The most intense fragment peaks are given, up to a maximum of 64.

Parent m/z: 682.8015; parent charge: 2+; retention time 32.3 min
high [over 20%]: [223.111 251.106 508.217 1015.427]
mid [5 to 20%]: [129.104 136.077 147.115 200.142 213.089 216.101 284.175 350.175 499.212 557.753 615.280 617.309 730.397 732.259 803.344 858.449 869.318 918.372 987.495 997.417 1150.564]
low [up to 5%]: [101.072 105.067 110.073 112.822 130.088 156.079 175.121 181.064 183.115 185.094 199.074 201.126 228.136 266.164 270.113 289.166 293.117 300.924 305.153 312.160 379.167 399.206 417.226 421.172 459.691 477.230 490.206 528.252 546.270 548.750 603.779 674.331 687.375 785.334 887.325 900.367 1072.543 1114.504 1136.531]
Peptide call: SYVPDGMSEDHK (confident, 99%)
Modified residues: none | Formula: C57H85N15O22S | Calculated mass: 1363.5714 Da | Intensity explained: 72% | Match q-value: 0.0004 | From protein: Glucosamine-6-phosphate deaminase (nagB, A0A9Q3SZ62) | Location: 92-103 | Species: Leuconostoc gasicomitatum | Precursor neutral mass: 1363.588 Da
Matched peaks:
b(2): 251.106
y(9): 1015.427
a(2): 223.111
y(9)^2+: 508.217
y(2): 284.175
y(7): 803.344
y(9)-H2O^2+: 499.212
y(8): 918.372
b(3): 350.175
y(9)-H2O: 997.417
y(10)^2+: 557.753
y(1)-H2O: 129.104
y(1): 147.115
internal PD: 213.089
y(5): 615.280
Imm-Y: 136.077
y(10): 1114.504
y(2)-H2O: 266.164
Imm-H: 110.073
y(3): 399.206
y(7)-H2O: 785.334
internal PDG: 270.113
internal PD-CO: 185.094
y(1)-NH3: 130.088
y(8)-H2O: 900.367
y(4): 528.252
y(10)-H2O^2+: 548.750
y(8)^2+: 459.691
internal VPD: 312.160

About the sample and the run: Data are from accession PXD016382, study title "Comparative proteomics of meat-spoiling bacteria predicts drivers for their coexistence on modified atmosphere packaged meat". The sample: material: bacterial cells; medium: meat simulation medium; time: exponential growth phase. Digestion protease: trypsin. Instrument: Q Exactive HF-X (fragmentation by HCD).